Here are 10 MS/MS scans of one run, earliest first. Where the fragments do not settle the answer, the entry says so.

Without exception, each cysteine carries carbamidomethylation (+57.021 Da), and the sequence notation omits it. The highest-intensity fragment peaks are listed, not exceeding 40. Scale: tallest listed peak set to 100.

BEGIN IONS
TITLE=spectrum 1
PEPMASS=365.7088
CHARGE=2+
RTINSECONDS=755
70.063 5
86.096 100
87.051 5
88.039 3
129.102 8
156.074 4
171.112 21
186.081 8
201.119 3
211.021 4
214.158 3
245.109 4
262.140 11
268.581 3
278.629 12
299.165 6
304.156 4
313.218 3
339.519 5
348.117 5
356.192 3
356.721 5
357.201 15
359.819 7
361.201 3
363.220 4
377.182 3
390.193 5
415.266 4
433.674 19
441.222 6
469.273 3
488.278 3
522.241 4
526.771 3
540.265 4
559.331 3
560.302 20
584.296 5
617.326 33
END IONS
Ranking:
1. LGGIQDK - 0.90
Backbone bonds with an ion: 5 of 6
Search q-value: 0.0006
Protein: Cysteine proteinase inhibitor (L484_004721, W9RU19)
Protein positions: 4-10
Order not fixed by the main ion series: G3-I4
Interpreted peaks: 86.096 Imm-L/I, 617.326 y6, 171.112 b2, 560.302 y5, 357.201 precursor-NH3²⁺, 262.140 y2, 129.102 y1-H2O, 390.193 y3, 584.296 b6, 245.109 y2-NH3, 88.039 Imm-D, 356.192 GGIQ internal, 469.273 b5

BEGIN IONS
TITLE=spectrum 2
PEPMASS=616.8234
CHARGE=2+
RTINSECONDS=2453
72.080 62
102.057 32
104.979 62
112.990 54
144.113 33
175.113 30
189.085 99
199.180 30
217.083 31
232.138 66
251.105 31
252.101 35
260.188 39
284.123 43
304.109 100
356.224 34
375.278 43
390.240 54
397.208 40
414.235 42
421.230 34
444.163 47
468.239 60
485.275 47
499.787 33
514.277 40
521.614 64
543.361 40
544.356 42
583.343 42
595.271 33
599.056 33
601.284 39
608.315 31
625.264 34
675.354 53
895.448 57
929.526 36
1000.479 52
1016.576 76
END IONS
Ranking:
1. SESGTDIVIVGR - 0.90
Backbone bonds with an ion: 4 of 11
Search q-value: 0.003
Protein: Uncharacterized protein (L484_018664, W9RZ32)
Protein positions: 154-165
Order not fixed by the main ion series: S1-E2, G4-I7, V8-V10, G11-R12
Interpreted peaks: 304.109 b3, 189.085 a2, 1016.576 y10, 232.138 y2, 72.080 Imm-V, 543.361 y5, 929.526 y9, 499.787 y10-H2O²⁺, 217.083 b2, 608.315 precursor-NH3²⁺

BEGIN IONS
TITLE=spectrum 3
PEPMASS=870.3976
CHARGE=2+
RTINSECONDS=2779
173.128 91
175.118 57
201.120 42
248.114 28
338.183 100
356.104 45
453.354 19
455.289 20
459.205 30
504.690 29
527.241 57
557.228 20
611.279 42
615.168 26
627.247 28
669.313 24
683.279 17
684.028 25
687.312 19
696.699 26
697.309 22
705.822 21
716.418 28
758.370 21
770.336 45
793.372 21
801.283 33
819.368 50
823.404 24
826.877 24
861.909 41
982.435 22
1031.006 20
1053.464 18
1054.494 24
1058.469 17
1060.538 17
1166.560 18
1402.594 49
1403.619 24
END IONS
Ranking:
1. SIEEDIAYHATGDYR - 0.99
Backbone bonds with an ion: 12 of 14
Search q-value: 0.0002
Protein: Annexin (L484_022108, W9QYY2)
Protein positions: 132-146
Order not fixed by the main ion series: T11-D13
Interpreted peaks: 338.183 y2, 173.128 a2, 175.118 y1, 527.241 y9²⁺, 819.368 y7, 1402.594 b13, 770.336 y13²⁺, 611.279 y5, 201.120 b2, 459.205 b4, 826.877 y14²⁺, 669.313 b6-H2O, 697.309 y12-NH3²⁺, 982.435 y8, 758.370 b7, 705.822 y12²⁺, 687.312 b6, 1053.464 y9, 1166.560 y10, 1058.469 b9

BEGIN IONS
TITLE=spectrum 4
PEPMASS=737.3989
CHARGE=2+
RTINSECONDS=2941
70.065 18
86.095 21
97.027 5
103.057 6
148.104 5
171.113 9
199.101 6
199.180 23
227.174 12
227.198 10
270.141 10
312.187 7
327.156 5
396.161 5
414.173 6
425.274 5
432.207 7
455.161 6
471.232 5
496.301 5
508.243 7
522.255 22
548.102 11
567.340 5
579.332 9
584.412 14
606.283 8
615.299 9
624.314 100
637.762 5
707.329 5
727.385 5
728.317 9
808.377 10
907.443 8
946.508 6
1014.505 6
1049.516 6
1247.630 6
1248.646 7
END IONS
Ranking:
1. LLPTAAVTANPDYK - 0.90
Backbone bonds with an ion: 7 of 13
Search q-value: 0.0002
Protein: Putative uridine kinase (L484_012564, W9QCL4)
Protein positions: 92-105
Order not fixed by the main ion series: P3-T4, A9-N10, P11-K14
Interpreted peaks: 624.314 y12²⁺, 199.180 a2, 522.255 y4, 86.095 Imm-L/I, 70.065 Imm-P, 227.174 b2, 808.377 y7, 270.141 PTA internal, 615.299 y12-H2O²⁺, 171.113 AV internal, 907.443 y8, 312.187 LPT internal, 1049.516 y10, 1247.630 y12, 707.329 y6, 425.274 b4, 567.340 b6, 496.301 b5

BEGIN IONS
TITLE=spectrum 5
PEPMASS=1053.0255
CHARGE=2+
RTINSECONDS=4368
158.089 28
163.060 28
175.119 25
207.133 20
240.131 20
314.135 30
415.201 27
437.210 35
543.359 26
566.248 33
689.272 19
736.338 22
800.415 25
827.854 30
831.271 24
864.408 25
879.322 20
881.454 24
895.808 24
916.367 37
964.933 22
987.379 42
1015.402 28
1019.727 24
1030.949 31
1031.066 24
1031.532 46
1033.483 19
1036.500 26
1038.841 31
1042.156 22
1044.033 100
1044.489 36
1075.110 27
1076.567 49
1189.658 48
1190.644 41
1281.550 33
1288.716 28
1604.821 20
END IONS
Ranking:
1. EKDEADEVLVIQGIEFDR - 0.90
Backbone bonds with an ion: 7 of 17
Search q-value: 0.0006
Protein: Polyphenol oxidase (L484_012131, W9RDC2)
Protein positions: 495-512
Order not fixed by the main ion series: E1-E7, V10-I11, Q12-I14, F16-D17
Interpreted peaks: 1044.033 precursor-H2O²⁺, 1076.567 y9, 1189.658 y10, 916.367 b8, 1044.489 precursor-NH3²⁺, 437.210 y3, 566.248 y4, 158.089 y1-NH3, 1288.716 y11, 864.408 y7, 175.119 y1, 240.131 b2-H2O

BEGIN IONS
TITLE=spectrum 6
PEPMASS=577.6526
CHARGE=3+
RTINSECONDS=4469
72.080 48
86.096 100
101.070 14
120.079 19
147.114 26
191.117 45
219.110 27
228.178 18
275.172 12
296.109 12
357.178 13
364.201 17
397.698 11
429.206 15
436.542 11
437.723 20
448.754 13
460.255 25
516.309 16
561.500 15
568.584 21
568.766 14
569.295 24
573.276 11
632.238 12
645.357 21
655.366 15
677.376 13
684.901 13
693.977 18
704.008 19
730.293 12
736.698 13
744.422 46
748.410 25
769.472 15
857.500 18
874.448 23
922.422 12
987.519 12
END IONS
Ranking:
1. ENIEKLM[+15.9949]LQAKELR - 0.30
Interpreted peaks: 86.096 Imm-L/I, 744.422 y6, 874.448 b7, 437.723 b7²⁺, 364.201 b6²⁺, 429.206 b7-NH3²⁺, 101.070 Imm-Q, 357.178 b3, 987.519 b8

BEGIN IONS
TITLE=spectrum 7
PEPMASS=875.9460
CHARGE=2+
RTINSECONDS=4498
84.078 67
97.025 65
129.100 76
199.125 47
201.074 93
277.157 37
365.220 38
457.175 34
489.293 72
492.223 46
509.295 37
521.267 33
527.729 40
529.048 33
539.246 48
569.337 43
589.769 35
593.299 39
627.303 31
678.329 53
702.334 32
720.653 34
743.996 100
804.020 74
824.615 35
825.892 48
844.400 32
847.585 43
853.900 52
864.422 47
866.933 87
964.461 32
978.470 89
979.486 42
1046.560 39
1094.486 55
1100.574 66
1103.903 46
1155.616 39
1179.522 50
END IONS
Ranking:
1. EALMSLKPELFEGMR - 0.60
Interpreted peaks: 978.470 y8, 866.933 precursor-H2O²⁺, 492.223 y4

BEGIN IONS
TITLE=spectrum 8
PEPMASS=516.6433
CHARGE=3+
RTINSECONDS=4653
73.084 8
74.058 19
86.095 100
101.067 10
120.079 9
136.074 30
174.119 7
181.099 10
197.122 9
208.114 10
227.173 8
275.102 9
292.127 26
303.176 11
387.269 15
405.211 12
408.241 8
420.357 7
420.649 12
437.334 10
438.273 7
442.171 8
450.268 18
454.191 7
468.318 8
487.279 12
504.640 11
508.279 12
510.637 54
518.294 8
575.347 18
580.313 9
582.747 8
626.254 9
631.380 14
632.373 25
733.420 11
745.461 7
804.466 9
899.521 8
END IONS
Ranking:
1. YQILIIATGSTVIR - 0.99
Backbone bonds with an ion: 9 of 13
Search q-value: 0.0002
Protein: monodehydroascorbate reductase (NADH) (L484_013778, W9QI51)
Protein positions: 115-128
Order not fixed by the main ion series: Y1-Q2, S10-T11, V12-R14
Interpreted peaks: 86.095 Imm-L/I, 510.637 precursor-H2O³⁺, 136.074 Imm-Y, 292.127 b2, 632.373 y6, 450.268 y9-H2O²⁺, 575.347 y5, 387.269 y3, 631.380 b5, 405.211 b3, 733.420 y7, 275.102 b2-NH3, 804.466 y8, 227.173 IL internal, 899.521 b8-NH3, 468.318 QILI internal, 518.294 b4

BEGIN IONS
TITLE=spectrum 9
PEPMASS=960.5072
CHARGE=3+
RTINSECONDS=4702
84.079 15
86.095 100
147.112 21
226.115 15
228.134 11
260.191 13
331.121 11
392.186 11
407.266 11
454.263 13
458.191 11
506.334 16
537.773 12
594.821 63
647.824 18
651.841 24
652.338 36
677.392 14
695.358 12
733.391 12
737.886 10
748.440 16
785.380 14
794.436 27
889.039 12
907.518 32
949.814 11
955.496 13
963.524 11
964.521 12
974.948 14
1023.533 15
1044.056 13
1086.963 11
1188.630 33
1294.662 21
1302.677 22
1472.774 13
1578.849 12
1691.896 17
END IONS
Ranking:
1. VPPQTSAIITNDGIGINPQQSAGNVFLK - 0.90
Backbone bonds with an ion: 12 of 27
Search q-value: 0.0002
Protein: Ubiquitin-fold modifier 1 (L484_020152, W9R9V6)
Protein positions: 46-73
Order not fixed by the main ion series: V1-I8, T10-G13, G15-I16, P18-Q19, Q20-S21, G23-N24, F26-L27
Interpreted peaks: 86.095 Imm-L/I, 594.821 y11²⁺, 652.338 y12²⁺ iso1, 1188.630 y11, 907.518 b9, 794.436 b8, 651.841 y12²⁺, 1302.677 y12, 1294.662 b13, 147.112 y1, 1691.896 b17, 748.440 y7, 506.334 y4, 84.079 Imm-K-NH3, 677.392 y6, 1472.774 y14, 537.773 y10-NH3²⁺, 964.521 y9 iso1, 963.524 y9, 407.266 y3, 331.121 TND internal, 228.134 IN internal

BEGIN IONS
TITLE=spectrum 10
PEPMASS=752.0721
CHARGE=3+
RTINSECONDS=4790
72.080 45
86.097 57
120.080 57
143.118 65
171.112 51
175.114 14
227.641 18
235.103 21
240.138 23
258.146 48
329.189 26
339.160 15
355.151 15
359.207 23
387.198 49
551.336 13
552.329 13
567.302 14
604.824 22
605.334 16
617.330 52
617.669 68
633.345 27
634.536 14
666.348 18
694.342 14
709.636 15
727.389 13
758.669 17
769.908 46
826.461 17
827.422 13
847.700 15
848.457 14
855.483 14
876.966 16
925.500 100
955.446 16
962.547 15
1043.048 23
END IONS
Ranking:
1. GLSFPTISSVGPNAAIIHYGPR - 0.90
Backbone bonds with an ion: 10 of 21
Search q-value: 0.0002
Protein: Putative Xaa-Pro aminopeptidase P (L484_009039, W9RAY7)
Protein positions: 420-441
Order not fixed by the main ion series: G1-L2, S8-V10, P12-A15, I16-Y19, G20-R22
Interpreted peaks: 925.500 y18²⁺, 143.118 a2, 86.097 Imm-L/I, 120.080 Imm-F, 171.112 b2, 387.198 b4-H2O, 258.146 b3, 769.908 y15²⁺, 72.080 Imm-V, 633.345 y12²⁺, 329.189 y3, 240.138 b3-H2O, 604.824 y11²⁺, 826.461 y16²⁺, 876.966 y17²⁺, 855.483 y7

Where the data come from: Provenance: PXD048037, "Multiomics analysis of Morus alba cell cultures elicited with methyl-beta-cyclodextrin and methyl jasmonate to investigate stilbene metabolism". The sample comes from Morus alba. Digestion protease: trypsin. Precursors were fragmented using CID; instrument: 6550 iFunnel Q-TOF LC/MS.